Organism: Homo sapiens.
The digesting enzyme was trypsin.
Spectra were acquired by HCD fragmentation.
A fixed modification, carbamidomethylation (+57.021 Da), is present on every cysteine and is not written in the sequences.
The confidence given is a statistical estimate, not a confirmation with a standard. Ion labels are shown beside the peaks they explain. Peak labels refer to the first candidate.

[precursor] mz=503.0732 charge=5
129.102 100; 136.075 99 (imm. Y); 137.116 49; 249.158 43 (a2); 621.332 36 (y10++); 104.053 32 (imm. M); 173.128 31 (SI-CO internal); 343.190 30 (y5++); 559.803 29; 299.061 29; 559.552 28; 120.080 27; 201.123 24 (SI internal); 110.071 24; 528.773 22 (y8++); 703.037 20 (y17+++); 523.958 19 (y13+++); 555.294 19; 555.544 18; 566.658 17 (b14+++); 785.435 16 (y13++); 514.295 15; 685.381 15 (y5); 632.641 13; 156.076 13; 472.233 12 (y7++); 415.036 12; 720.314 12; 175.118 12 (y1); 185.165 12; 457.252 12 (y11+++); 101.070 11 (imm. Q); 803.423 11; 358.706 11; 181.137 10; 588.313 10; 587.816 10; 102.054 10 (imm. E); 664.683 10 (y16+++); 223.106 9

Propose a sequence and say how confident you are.
YIKDYMKSIKGKLEEQRPER
Probability: 99%

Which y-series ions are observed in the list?
y1, y5, y7, y8, y10, y11, y13, y16 and y17.